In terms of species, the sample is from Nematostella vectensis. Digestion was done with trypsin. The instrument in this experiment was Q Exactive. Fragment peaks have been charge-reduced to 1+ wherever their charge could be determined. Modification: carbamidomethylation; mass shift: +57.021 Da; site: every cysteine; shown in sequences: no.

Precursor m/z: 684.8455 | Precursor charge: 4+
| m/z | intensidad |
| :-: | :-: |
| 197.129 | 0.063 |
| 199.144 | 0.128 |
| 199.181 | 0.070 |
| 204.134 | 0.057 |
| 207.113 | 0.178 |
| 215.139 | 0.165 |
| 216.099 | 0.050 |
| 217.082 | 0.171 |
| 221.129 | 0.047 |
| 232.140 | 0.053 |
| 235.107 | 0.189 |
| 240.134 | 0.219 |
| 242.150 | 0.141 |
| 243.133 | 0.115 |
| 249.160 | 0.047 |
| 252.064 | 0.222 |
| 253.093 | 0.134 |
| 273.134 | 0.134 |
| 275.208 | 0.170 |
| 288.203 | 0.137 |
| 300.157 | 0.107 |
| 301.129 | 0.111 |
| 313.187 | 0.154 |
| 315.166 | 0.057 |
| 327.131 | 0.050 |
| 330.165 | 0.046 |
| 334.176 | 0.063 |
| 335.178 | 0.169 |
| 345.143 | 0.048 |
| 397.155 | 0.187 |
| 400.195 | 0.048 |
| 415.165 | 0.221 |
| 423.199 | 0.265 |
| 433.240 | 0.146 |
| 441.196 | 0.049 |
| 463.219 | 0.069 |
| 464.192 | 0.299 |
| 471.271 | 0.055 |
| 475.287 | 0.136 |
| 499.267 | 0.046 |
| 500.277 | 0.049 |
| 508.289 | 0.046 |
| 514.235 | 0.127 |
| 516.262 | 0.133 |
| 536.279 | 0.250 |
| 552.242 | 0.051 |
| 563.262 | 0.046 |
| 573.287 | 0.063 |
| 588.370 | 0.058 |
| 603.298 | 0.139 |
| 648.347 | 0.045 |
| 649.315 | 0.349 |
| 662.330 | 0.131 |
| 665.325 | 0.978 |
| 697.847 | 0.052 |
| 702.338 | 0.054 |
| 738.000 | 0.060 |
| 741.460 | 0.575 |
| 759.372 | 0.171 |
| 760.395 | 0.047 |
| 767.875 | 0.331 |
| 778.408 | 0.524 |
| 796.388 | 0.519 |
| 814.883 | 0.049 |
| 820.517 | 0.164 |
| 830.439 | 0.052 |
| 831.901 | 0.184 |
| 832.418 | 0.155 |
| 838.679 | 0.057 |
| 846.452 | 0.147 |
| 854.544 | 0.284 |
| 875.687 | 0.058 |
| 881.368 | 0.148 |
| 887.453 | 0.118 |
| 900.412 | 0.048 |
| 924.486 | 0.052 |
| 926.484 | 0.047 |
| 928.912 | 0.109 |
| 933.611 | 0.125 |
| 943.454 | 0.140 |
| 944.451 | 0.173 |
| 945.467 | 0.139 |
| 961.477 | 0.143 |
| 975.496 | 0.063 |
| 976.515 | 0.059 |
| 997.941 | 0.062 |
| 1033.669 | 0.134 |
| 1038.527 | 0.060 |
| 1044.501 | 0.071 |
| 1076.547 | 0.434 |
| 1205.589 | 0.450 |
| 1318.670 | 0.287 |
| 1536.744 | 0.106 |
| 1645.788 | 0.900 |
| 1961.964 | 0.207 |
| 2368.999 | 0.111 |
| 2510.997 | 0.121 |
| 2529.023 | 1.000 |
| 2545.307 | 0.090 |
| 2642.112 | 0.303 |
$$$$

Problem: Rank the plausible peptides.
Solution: VVNWYLGEIQSEIETEEELAEKK
How sure: very strong

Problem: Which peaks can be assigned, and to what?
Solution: y2 at 275.208, y4 at 475.287, y5 at 588.370, y7 at 846.452, y8 at 975.496, y9 at 1076.547, y10 at 1205.589, y10++ at 603.298, y11 at 1318.670, y13++ at 767.875, y14++ at 831.901, y17 at 1961.964, b2 at 199.144, b3 at 313.187, b4 at 499.267, b5 at 662.330, b8 at 961.477, y14-NH3 at 1645.788, b8-NH3 at 944.451, a4 at 471.271, int(LGE) at 300.157, int(QSE-H2O) at 327.131, int(SEI) at 330.165, int(YLG) at 334.176, int(QSE) at 345.143, int(VNW) at 400.195, int(YLGE) at 463.219, int(NWY) at 464.192, int(VNWY) at 563.262

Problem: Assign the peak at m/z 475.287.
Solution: m/z 475.287 = y4; the last 4 residues (AEKK), charge 1+.

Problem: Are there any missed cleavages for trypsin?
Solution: No cut occurred after K22, so the count is 1.

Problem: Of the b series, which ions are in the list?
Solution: b2, b3, b4, b5 and b8.